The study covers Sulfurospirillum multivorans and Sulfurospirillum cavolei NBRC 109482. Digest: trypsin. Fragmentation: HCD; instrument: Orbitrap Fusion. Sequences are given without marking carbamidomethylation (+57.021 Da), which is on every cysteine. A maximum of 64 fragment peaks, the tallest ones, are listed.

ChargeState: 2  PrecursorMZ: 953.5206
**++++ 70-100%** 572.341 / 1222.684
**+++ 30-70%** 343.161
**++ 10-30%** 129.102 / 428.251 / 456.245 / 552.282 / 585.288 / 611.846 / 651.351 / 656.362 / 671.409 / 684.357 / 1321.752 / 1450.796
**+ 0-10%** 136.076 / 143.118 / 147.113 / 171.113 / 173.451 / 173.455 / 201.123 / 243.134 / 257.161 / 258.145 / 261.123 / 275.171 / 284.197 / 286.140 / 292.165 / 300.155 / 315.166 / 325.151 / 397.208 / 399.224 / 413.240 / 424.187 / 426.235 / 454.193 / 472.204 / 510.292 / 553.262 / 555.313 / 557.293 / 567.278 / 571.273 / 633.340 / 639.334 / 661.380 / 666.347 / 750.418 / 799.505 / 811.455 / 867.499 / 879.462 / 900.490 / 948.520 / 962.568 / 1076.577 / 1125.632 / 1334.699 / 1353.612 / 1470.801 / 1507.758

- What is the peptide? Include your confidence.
    GDLGIEVPYYKVPSIQK: secure, 99%

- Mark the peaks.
  147.113 is y1, 275.171 is y2, 572.341 is y5, 671.409 is y6, 799.505 is y7, 962.568 is y8, 1125.632 is y9, 1222.684 is y10, 611.846 is y10++, 1321.752 is y11, 661.380 is y11++, 1450.796 is y12, 867.499 is y15++, 286.140 is b3, 343.161 is b4, 456.245 is b5, 585.288 is b6, 684.357 is b7, 1334.699 is b12, 129.102 is y1-H2O, 257.161 is y2-H2O, 555.313 is y5-NH3, 325.151 is b4-H2O, 567.278 is b6-H2O, 666.347 is b7-H2O, 258.145 is a3, 315.166 is a4, 428.251 is a5, 557.293 is a6, 656.362 is a7, 143.118 is int(LG-CO), 171.113 is int(LG), 201.123 is int(SI), 243.134 is int(IE), 261.123 is int(PY), 284.197 is int(LGI), 292.165 is int(YK), 300.155 is int(GIE), 399.224 is int(DLGI), 413.240 is int(LGIE), 424.187 is int(PYY), 426.235 is int(PSIQ), 552.282 is int(PYYK), 651.351 is int(PYYKV), 136.076 is Imm-Y

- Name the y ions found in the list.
  y1, y2, y5, y6, y7, y8, y9, y10, y11, y12 and y15.